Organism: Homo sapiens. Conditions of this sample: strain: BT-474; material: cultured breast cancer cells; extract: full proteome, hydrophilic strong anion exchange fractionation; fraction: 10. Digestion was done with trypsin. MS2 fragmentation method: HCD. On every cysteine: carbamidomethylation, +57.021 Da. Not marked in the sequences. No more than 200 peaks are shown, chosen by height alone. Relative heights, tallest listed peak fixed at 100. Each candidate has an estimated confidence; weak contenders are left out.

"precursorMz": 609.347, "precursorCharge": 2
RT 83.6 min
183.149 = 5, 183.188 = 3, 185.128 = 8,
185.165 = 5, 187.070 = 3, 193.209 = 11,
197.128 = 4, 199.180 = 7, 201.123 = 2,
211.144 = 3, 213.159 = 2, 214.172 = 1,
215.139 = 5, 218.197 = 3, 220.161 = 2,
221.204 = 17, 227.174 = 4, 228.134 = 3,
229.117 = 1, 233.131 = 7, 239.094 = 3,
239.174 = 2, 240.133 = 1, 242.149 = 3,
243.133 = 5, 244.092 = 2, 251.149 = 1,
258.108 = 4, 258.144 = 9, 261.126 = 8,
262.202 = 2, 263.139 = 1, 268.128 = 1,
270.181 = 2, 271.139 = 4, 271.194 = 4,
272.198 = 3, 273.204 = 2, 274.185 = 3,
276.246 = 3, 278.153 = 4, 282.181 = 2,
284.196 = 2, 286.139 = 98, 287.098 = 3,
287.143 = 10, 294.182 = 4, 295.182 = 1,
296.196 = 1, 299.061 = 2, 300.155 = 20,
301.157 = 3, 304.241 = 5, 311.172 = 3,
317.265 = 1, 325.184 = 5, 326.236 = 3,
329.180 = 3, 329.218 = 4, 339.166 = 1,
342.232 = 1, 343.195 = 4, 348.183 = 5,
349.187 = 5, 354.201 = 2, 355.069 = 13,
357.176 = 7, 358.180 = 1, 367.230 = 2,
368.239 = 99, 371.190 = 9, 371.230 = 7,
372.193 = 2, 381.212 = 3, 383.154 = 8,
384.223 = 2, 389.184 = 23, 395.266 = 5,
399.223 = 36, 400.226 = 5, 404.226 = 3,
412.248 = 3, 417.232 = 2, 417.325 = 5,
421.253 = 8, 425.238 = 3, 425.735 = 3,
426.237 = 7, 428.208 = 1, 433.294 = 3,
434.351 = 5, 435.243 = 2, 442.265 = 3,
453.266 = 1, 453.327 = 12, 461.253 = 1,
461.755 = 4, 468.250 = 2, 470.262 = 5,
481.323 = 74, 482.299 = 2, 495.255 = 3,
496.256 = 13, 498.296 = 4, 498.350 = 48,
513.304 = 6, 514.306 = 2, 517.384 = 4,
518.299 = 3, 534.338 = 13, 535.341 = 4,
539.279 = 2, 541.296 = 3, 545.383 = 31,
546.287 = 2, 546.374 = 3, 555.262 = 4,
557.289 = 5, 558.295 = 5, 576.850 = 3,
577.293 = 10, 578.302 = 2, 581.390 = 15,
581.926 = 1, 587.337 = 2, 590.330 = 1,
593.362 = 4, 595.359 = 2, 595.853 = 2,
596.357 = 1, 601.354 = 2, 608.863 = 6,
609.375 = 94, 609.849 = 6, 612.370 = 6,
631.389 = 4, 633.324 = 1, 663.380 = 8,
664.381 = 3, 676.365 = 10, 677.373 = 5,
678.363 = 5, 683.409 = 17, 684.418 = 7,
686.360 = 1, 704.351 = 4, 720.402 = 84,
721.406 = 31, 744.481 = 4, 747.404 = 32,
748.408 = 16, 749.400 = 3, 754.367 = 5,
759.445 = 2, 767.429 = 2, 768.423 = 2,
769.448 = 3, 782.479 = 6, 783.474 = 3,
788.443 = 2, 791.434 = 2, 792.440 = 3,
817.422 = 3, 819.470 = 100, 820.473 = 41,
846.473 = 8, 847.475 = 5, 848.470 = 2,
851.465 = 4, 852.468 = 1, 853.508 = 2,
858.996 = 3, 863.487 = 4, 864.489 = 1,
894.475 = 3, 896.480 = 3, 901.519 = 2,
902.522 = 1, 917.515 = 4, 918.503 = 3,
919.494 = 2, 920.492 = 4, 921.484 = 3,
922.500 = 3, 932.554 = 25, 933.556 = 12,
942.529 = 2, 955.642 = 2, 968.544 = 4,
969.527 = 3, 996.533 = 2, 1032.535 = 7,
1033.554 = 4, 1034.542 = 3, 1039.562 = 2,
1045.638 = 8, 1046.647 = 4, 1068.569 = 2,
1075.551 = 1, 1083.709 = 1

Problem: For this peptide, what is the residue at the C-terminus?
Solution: Arginine, R.

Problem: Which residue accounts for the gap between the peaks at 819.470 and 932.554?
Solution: The gap is 113.084, which matches leucine or isoleucine (L/I), residue mass 113.084.

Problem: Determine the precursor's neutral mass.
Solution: Mass (neutral) 1216.679 Da, computed as (m/z − 1.00728) × 2.

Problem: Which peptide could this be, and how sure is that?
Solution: [+43.0058]-ELIVGEIFVR (0.99)

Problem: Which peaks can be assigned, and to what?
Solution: 258.14 (a2); 268.13 (b2-H2O); 270.18 (int IVG); 274.19 (y2); 286.14 (b2); 287.14 (b2 13C); 300.16 (int GEI); 301.16 (int GEI 13C); 371.23 (a3); 381.21 (b3-H2O); 399.22 (b3); 400.23 (b3 13C); 404.23 (y3-NH3); 421.25 (y3); 498.30 (b4); 534.34 (y4); 535.34 (y4 13C); 663.38 (y5); 664.38 (y5 13C); 720.40 (y6); 721.41 (y6 13C); 819.47 (y7); 820.47 (y7 13C); 932.55 (y8); 933.56 (y8 13C); 1045.64 (y9); 1046.65 (y9 13C)

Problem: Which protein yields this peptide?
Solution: DnaJ homolog subfamily C member 13 (DNAJC13, O75165), residues 1685 to 1694.

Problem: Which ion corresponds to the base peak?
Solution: m/z 819.470, ion y7, the last 7 residues (VGEIFVR), charge 1+.

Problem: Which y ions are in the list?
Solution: y2, y3, y4, y5, y6, y7, y8 and y9.

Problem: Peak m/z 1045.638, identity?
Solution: m/z 1045.638: y9, the last 9 residues (LIVGEIFVR), charge 1+.